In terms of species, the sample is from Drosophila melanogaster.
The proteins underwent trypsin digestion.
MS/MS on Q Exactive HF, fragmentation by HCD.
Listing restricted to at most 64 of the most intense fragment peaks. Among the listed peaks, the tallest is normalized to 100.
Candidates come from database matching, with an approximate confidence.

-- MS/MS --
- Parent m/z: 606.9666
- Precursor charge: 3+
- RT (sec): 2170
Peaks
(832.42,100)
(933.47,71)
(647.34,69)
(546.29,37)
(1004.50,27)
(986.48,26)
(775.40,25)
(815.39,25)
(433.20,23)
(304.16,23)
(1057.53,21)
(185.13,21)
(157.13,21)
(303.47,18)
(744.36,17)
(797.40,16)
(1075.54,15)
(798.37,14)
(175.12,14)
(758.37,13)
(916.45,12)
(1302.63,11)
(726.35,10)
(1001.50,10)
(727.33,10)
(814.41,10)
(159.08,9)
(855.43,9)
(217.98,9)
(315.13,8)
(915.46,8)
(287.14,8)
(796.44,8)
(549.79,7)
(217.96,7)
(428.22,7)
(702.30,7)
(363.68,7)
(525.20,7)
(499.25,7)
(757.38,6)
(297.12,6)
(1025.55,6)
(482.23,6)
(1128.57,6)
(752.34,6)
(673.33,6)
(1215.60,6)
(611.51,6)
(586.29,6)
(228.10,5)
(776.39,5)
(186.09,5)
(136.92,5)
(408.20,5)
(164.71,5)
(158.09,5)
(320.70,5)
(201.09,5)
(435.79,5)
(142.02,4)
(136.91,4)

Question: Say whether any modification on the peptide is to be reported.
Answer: None to report.

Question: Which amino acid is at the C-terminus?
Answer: The residue is arginine (R).

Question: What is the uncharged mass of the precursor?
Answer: In daltons, 1817.878, from (m/z − 1.00728) × 3.

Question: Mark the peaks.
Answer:
175.12  y1+
304.16  y2+
433.20  y3+
546.29  y4+
647.34  y5+
775.40  y6+
832.42  y7+
933.47  y8+
1004.50  y9+
1075.54  y10+
185.13  b2+
428.22  b4+
499.25  b5+
586.29  b6+
744.36  b8+
815.39  b9+
158.09  y1-NH3+
287.14  y2-NH3+
757.38  y6-H2O+
758.37  y6-NH3+
814.41  y7-H2O+
408.20  y7-NH3++
915.46  y8-H2O+
916.45  y8-NH3+
986.48  y9-H2O+
1057.53  y10-H2O+
1128.57  y11-H2O+
1215.60  y12-H2O+
1302.63  y13-H2O+
482.23  b5-NH3+
726.35  b8-H2O+
727.33  b8-NH3+
798.37  b9-NH3+
157.13  a2+
159.08  AS internal
186.09  NA internal
201.09  AE internal
297.12  AEN-H2O internal
315.13  AEN internal

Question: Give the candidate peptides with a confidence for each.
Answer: LAENASSAAATGQTLEER
Match probability: 0.99
Other contenders: n/a

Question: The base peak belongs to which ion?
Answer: The peak at m/z 832.42 is assigned to y7+, which represents the last 7 residues (GQTLEER), charge 1+.